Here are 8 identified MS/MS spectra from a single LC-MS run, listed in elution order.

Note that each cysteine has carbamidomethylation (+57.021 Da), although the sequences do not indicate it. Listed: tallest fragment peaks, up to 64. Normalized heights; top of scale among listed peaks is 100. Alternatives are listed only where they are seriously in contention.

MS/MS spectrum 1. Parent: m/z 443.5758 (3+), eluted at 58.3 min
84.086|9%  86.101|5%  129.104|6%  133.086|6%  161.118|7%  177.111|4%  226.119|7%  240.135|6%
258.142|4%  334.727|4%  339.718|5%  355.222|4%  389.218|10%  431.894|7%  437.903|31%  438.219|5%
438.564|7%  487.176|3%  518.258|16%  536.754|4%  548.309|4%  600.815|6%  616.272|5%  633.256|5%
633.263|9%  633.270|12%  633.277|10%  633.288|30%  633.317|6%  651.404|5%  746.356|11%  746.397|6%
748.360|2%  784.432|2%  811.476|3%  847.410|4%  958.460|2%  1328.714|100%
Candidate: KKPQTLDENQK, very high, 99%
PTMs: none | Molecular formula: C56H97N17O20
Ion assignments:
84.086|9%[none]  86.101|5%[none]  129.104|6%[b2^2]  133.086|6%[none]  161.118|7%[none]  177.111|4%[none]  226.119|7%[none]  240.135|6%[none]
258.142|4%[y2-NH3]  334.727|4%[none]  339.718|5%[b6-H2O^2]  355.222|4%[none]  389.218|10%[y3]  431.894|7%[none]  437.903|31%[prec-NH3^3]  438.219|5%[none]
438.564|7%[none]  487.176|3%[none]  518.258|16%[y4]  536.754|4%[none]  548.309|4%[none]  600.815|6%[y10^2]  616.272|5%[none]  633.256|5%[none]
633.263|9%[none]  633.270|12%[none]  633.277|10%[none]  633.288|30%[y5]  633.317|6%[none]  651.404|5%[none]  746.356|11%[y6]  746.397|6%[none]
748.360|2%[none]  784.432|2%[none]  811.476|3%[b7]  847.410|4%[y7]  958.460|2%[y8-NH3]  1328.714|100%[prec]

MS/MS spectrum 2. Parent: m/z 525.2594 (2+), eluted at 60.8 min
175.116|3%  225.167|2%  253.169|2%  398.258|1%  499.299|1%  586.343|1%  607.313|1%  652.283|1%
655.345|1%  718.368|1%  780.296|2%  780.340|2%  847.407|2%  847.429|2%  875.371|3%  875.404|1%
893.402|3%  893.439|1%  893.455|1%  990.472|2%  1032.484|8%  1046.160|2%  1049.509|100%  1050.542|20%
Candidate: RLQTSCER, high, 90%
PTMs: only the fixed ones | Molecular formula: C40H72N16O15S | Protein's organism: Helicobacter pylori
Ion assignments:
175.116|3%[y1]  225.167|2%[none]  253.169|2%[b2-NH3]  398.258|1%[b3]  499.299|1%[b4]  586.343|1%[none]  607.313|1%[none]  652.283|1%[y5]
655.345|1%[none]  718.368|1%[none]  780.296|2%[none]  780.340|2%[y6]  847.407|2%[a7]  847.429|2%[none]  875.371|3%[none]  875.404|1%[b7]
893.402|3%[y7]  893.439|1%[none]  893.455|1%[none]  990.472|2%[none]  1032.484|8%[none]  1046.160|2%[none]  1049.509|100%[none]  1050.542|20%[none]

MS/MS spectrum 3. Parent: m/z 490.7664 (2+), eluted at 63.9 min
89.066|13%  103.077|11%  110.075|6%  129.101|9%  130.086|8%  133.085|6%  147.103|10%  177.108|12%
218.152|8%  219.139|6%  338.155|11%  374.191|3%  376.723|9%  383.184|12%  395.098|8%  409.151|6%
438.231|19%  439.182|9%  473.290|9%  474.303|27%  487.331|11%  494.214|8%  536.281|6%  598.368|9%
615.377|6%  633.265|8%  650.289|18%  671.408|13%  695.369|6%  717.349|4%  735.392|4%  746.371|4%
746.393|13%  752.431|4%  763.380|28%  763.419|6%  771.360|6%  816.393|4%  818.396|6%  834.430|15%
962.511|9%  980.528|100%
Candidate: GGNHQGVLAK, very high, 99%
PTMs: none | Molecular formula: C41H69N15O13
Ion assignments:
89.066|13%[none]  103.077|11%[none]  110.075|6%[none]  129.101|9%[y1-H2O]  130.086|8%[y1-NH3]  133.085|6%[none]  147.103|10%[none]  177.108|12%[none]
218.152|8%[y2]  219.139|6%[none]  338.155|11%[none]  374.191|3%[none]  376.723|9%[y7^2]  383.184|12%[none]  395.098|8%[none]  409.151|6%[none]
438.231|19%[none]  439.182|9%[none]  473.290|9%[none]  474.303|27%[none]  487.331|11%[y5]  494.214|8%[b5]  536.281|6%[none]  598.368|9%[y6-NH3]
615.377|6%[y6]  633.265|8%[b7-NH3]  650.289|18%[b7]  671.408|13%[none]  695.369|6%[none]  717.349|4%[none]  735.392|4%[a8]  746.371|4%[b8-NH3]
746.393|13%[none]  752.431|4%[y7]  763.380|28%[b8]  763.419|6%[none]  771.360|6%[none]  816.393|4%[none]  818.396|6%[none]  834.430|15%[b9]
962.511|9%[none]  980.528|100%[prec]

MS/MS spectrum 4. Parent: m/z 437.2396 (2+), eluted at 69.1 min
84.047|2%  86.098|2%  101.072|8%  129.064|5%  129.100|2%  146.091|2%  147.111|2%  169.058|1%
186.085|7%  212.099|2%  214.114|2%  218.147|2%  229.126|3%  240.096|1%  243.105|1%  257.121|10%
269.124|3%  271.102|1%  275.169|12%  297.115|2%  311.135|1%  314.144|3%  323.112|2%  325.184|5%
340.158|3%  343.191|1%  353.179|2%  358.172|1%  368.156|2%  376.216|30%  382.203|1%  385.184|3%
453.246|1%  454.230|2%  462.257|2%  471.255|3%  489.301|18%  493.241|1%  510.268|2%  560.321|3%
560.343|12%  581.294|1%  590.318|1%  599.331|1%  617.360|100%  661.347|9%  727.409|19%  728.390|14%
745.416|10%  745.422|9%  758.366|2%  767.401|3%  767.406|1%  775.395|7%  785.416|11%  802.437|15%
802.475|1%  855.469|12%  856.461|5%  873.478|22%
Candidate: AGQGAITGAK, very high, 99%
PTMs: none | Molecular formula: C36H64N12O13
Ion assignments:
84.047|2%[none]  86.098|2%[imm L/I]  101.072|8%[a2]  129.064|5%[b2]  129.100|2%[y1-H2O]  146.091|2%[none]  147.111|2%[y1]  169.058|1%[none]
186.085|7%[int(GQ)]  212.099|2%[none]  214.114|2%[none]  218.147|2%[y2]  229.126|3%[a3]  240.096|1%[b3-NH3]  243.105|1%[int(GQG)]  257.121|10%[b3]
269.124|3%[none]  271.102|1%[none]  275.169|12%[y3]  297.115|2%[b4-NH3]  311.135|1%[none]  314.144|3%[b4]  323.112|2%[none]  325.184|5%[none]
340.158|3%[none]  343.191|1%[none]  353.179|2%[none]  358.172|1%[none]  368.156|2%[b5-NH3]  376.216|30%[y4]  382.203|1%[none]  385.184|3%[b5]
453.246|1%[none]  454.230|2%[none]  462.257|2%[none]  471.255|3%[none]  489.301|18%[y5]  493.241|1%[none]  510.268|2%[none]  560.321|3%[none]
560.343|12%[y6]  581.294|1%[b7-H2O]  590.318|1%[none]  599.331|1%[none]  617.360|100%[y7]  661.347|9%[none]  727.409|19%[y8-H2O]  728.390|14%[y8-NH3]
745.416|10%[none]  745.422|9%[y8]  758.366|2%[none]  767.401|3%[none]  767.406|1%[none]  775.395|7%[none]  785.416|11%[y9-NH3]  802.437|15%[y9]
802.475|1%[none]  855.469|12%[none]  856.461|5%[none]  873.478|22%[prec]

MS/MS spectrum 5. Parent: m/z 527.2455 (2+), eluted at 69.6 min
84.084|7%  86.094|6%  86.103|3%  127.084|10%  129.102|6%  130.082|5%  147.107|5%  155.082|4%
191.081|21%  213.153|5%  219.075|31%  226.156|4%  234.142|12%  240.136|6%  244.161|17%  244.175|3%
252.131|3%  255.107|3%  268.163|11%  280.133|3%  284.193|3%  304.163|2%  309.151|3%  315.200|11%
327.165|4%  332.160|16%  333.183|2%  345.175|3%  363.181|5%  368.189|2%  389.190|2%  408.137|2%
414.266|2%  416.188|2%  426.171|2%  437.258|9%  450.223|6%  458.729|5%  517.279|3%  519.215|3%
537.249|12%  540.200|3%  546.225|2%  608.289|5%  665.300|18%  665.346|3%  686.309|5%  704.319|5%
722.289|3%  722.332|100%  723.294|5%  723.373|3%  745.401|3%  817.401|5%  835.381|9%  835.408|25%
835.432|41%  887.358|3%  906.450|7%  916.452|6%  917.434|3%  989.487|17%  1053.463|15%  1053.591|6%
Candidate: M(ox)ALGGASSESK, very high, 99%
PTMs: oxidation on M1 | Molecular formula: C41H72N12O18S | Protein's organism: Helicobacter pylori
Ion assignments:
84.084|7%[none]  86.094|6%[imm L/I]  86.103|3%[none]  127.084|10%[none]  129.102|6%[y1-H2O]  130.082|5%[none]  147.107|5%[none]  155.082|4%[b2-CH4SO]
191.081|21%[a2]  213.153|5%[none]  219.075|31%[none]  226.156|4%[none]  234.142|12%[y2]  240.136|6%[none]  244.161|17%[none]  244.175|3%[none]
252.131|3%[none]  255.107|3%[none]  268.163|11%[b3-CH4SO]  280.133|3%[none]  284.193|3%[none]  304.163|2%[a3]  309.151|3%[none]  315.200|11%[none]
327.165|4%[none]  332.160|16%[b3]  333.183|2%[none]  345.175|3%[y3-H2O]  363.181|5%[y3]  368.189|2%[none]  389.190|2%[b4]  408.137|2%[none]
414.266|2%[none]  416.188|2%[none]  426.171|2%[none]  437.258|9%[none]  450.223|6%[y4]  458.729|5%[none]  517.279|3%[none]  519.215|3%[none]
537.249|12%[y5]  540.200|3%[none]  546.225|2%[none]  608.289|5%[y6]  665.300|18%[y7]  665.346|3%[none]  686.309|5%[none]  704.319|5%[y8-H2O]
722.289|3%[none]  722.332|100%[y8]  723.294|5%[none]  723.373|3%[none]  745.401|3%[none]  817.401|5%[y9-H2O]  835.381|9%[none]  835.408|25%[y9]
835.432|41%[none]  887.358|3%[none]  906.450|7%[y10]  916.452|6%[none]  917.434|3%[none]  989.487|17%[none]  1053.463|15%[none]  1053.591|6%[none]

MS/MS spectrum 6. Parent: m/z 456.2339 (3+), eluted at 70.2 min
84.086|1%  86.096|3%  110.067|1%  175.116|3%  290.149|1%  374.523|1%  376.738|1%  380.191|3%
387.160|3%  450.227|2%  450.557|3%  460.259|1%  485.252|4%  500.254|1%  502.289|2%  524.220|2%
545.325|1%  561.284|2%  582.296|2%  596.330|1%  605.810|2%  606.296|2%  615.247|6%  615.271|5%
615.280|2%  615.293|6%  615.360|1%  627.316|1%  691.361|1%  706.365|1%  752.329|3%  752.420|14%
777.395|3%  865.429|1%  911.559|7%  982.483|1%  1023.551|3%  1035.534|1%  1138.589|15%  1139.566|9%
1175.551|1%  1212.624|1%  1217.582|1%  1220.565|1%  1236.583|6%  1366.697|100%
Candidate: IDDRDHLGNRR, very high, 99%
PTMs: none | Molecular formula: C54H91N23O19 | Protein's organism: Helicobacter pylori
Ion assignments:
84.086|1%[none]  86.096|3%[imm L/I]  110.067|1%[none]  175.116|3%[y1]  290.149|1%[none]  374.523|1%[none]  376.738|1%[none]  380.191|3%[none]
387.160|3%[int(DDR)]  450.227|2%[prec-H2O^3]  450.557|3%[prec-NH3^3]  460.259|1%[none]  485.252|4%[y4-NH3]  500.254|1%[b4]  502.289|2%[y4]  524.220|2%[int(DRDH)]
545.325|1%[none]  561.284|2%[y9-NH3^2]  582.296|2%[none]  596.330|1%[none]  605.810|2%[none]  606.296|2%[none]  615.247|6%[none]  615.271|5%[b5]
615.280|2%[none]  615.293|6%[none]  615.360|1%[y5]  627.316|1%[y10^2]  691.361|1%[none]  706.365|1%[none]  752.329|3%[b6]  752.420|14%[y6]
777.395|3%[none]  865.429|1%[b7]  911.559|7%[none]  982.483|1%[none]  1023.551|3%[y8]  1035.534|1%[none]  1138.589|15%[y9]  1139.566|9%[none]
1175.551|1%[b10-NH3]  1212.624|1%[none]  1217.582|1%[none]  1220.565|1%[none]  1236.583|6%[y10-NH3]  1366.697|100%[prec]

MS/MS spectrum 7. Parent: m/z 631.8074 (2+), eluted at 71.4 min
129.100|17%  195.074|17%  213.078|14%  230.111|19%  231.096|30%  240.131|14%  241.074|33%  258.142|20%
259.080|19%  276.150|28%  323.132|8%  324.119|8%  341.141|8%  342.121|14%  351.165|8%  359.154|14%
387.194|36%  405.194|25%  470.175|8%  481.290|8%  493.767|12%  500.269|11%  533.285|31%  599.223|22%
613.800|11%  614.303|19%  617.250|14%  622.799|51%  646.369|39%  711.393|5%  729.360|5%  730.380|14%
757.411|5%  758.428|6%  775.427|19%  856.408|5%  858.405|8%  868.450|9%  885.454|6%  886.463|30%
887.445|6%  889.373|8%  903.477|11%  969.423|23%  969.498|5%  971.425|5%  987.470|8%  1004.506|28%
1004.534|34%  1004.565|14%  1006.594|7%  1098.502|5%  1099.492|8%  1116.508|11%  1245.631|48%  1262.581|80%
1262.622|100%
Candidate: EETQEIKEEK, very high, 99%
PTMs: none | Molecular formula: C52H87N13O23
Ion assignments:
129.100|17%[none]  195.074|17%[none]  213.078|14%[none]  230.111|19%[none]  231.096|30%[a2]  240.131|14%[none]  241.074|33%[none]  258.142|20%[y2-H2O]
259.080|19%[none]  276.150|28%[none]  323.132|8%[none]  324.119|8%[none]  341.141|8%[none]  342.121|14%[none]  351.165|8%[none]  359.154|14%[int(ETQ)]
387.194|36%[y3-H2O]  405.194|25%[y3]  470.175|8%[none]  481.290|8%[none]  493.767|12%[y8-H2O^2]  500.269|11%[int(EIKE)]  533.285|31%[y4]  599.223|22%[b5-H2O]
613.800|11%[none]  614.303|19%[none]  617.250|14%[b5]  622.799|51%[prec-H2O^2]  646.369|39%[y5]  711.393|5%[none]  729.360|5%[none]  730.380|14%[none]
757.411|5%[y6-H2O]  758.428|6%[none]  775.427|19%[y6]  856.408|5%[none]  858.405|8%[b7]  868.450|9%[none]  885.454|6%[y7-H2O]  886.463|30%[y7-NH3]
887.445|6%[none]  889.373|8%[none]  903.477|11%[y7]  969.423|23%[none]  969.498|5%[none]  971.425|5%[none]  987.470|8%[b8]  1004.506|28%[none]
1004.534|34%[y8]  1004.565|14%[none]  1006.594|7%[none]  1098.502|5%[b9-H2O]  1099.492|8%[b9-NH3]  1116.508|11%[b9]  1245.631|48%[none]  1262.581|80%[none]
1262.622|100%[none]

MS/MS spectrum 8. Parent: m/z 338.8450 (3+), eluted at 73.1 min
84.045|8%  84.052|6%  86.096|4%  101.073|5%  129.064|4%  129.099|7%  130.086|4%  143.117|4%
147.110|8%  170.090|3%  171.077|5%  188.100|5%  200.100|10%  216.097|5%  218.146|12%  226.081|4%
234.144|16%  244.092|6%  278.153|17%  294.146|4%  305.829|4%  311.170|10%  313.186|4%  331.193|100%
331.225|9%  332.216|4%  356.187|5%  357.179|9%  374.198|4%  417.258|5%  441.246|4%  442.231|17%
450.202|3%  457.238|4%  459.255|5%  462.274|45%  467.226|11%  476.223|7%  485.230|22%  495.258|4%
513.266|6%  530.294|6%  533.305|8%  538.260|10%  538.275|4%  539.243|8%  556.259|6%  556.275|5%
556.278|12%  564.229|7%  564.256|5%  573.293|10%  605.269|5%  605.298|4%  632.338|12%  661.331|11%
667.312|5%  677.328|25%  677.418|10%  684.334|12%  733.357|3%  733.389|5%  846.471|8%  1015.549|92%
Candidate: ENLQAQPSK, very high, 99%
PTMs: none | Molecular formula: C42H71N13O16 | Protein's organism: Helicobacter pylori
Ion assignments:
84.045|8%[imm E-H2O]  84.052|6%[none]  86.096|4%[imm L/I]  101.073|5%[none]  129.064|4%[none]  129.099|7%[none]  130.086|4%[y1-NH3]  143.117|4%[none]
147.110|8%[none]  170.090|3%[none]  171.077|5%[none]  188.100|5%[none]  200.100|10%[none]  216.097|5%[a2]  218.146|12%[none]  226.081|4%[b2-H2O]
234.144|16%[y2]  244.092|6%[b2]  278.153|17%[none]  294.146|4%[none]  305.829|4%[none]  311.170|10%[none]  313.186|4%[y3-H2O]  331.193|100%[y3]
331.225|9%[none]  332.216|4%[none]  356.187|5%[none]  357.179|9%[b3]  374.198|4%[none]  417.258|5%[none]  441.246|4%[y4-H2O]  442.231|17%[y4-NH3]
450.202|3%[none]  457.238|4%[a4]  459.255|5%[y4]  462.274|45%[none]  467.226|11%[b4-H2O]  476.223|7%[none]  485.230|22%[b4]  495.258|4%[none]
513.266|6%[y5-NH3]  530.294|6%[y5]  533.305|8%[none]  538.260|10%[b5-H2O]  538.275|4%[none]  539.243|8%[b5-NH3]  556.259|6%[none]  556.275|5%[b5]
556.278|12%[none]  564.229|7%[none]  564.256|5%[none]  573.293|10%[none]  605.269|5%[none]  605.298|4%[none]  632.338|12%[none]  661.331|11%[none]
667.312|5%[b6-NH3]  677.328|25%[none]  677.418|10%[none]  684.334|12%[b6]  733.357|3%[none]  733.389|5%[none]  846.471|8%[none]  1015.549|92%[none]

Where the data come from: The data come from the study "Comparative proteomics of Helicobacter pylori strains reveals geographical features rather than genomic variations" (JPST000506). Sample details: organism: Helicobacter pylori. Proteins were subjected to digestion with trypsin.